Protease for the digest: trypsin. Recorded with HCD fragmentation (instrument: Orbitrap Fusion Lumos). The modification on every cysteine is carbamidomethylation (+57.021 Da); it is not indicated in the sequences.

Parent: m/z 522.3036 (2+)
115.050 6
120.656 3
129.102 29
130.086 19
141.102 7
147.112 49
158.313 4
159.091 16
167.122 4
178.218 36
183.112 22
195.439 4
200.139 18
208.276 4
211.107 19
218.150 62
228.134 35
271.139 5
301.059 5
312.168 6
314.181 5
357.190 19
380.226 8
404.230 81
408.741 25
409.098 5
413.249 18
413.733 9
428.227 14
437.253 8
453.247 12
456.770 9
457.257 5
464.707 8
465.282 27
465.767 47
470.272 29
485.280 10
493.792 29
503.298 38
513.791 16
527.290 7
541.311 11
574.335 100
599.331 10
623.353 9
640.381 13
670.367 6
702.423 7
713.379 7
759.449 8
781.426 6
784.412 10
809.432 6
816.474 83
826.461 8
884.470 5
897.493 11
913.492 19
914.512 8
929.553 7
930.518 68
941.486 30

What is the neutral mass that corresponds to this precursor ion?
Result 1042.593 Da; calc: (m/z − 1.00728) × 2.

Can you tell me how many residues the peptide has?
Its length is 8 residues.

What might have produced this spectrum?
LNK[GG]AVWAK
Confidence: 0.99

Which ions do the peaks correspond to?
129.102 y1-18
130.086 y1-17
147.112 y1
159.091 immonium W
200.139 a2
211.107 b2-17
218.150 y2
228.134 b2
314.181 internal K[GG]A
357.190 internal NK[GG]
404.230 y3
408.741 y6^2
413.249 internal K[GG]AV
413.733 b6^2
428.227 internal NK[GG]A
453.247 b3-17
465.767 y7^2
470.272 b3
503.298 y4
513.791 precursor-17^2
541.311 b4
574.335 y5
599.331 internal K[GG]AVW
623.353 b5-17
640.381 b5
809.432 b6-17
816.474 y6
826.461 b6
897.493 b7
913.492 y7-17
930.518 y7

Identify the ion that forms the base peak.
Peak m/z 574.335 -> y5: the last 5 residues (AVWAK), charge 1+.